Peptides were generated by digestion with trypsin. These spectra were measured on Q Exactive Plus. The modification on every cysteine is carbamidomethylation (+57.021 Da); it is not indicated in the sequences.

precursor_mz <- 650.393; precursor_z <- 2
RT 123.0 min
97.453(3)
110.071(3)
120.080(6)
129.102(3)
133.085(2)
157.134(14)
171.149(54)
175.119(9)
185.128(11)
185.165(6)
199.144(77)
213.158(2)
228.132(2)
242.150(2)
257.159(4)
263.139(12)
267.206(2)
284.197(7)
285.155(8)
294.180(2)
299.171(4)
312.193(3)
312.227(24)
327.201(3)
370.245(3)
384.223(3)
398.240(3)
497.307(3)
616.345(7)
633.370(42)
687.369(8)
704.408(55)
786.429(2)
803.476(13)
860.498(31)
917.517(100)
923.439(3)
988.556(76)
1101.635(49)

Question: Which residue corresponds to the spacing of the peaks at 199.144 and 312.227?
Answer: For a gap of 113.083, the match is leucine or isoleucine (L/I), with residue mass 113.084.

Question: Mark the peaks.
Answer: 175.119 -> y1+ +R; 633.370 -> y5+; 704.408 -> y6+ +A; 803.476 -> y7+ +V; 860.498 -> y8+ +G; 917.517 -> y9+ +G; 988.556 -> y10+ +A; 1101.635 -> y11+ +L; 199.144 -> b2+ +VV; 312.227 -> b3+ +L; 497.307 -> b6+ +AGG; 616.345 -> y5-NH3+; 171.149 -> a2+; 157.134 -> int(LA-CO); 185.128 -> int(LA); 185.165 -> int(VL-CO); 213.158 -> int(VL); 228.132 -> int(GVA); 242.150 -> int(LAG); 284.197 -> int(VLA); 285.155 -> int(AGGV); 294.180 -> int(PTL-H2O); 299.171 -> int(LAGG); 312.193 -> int(PTL); 120.080 -> imm. F

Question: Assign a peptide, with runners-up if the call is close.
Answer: VVLAGGVAPTLFR, 0.99

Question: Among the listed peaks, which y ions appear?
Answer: y1, y5, y6, y7, y8, y9, y10 and y11.

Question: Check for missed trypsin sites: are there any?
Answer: None were missed.

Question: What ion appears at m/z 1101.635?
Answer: m/z 1101.635, ion y11+, the last 11 residues (LAGGVAPTLFR), charge 1+.

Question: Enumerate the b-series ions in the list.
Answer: b2, b3 and b6.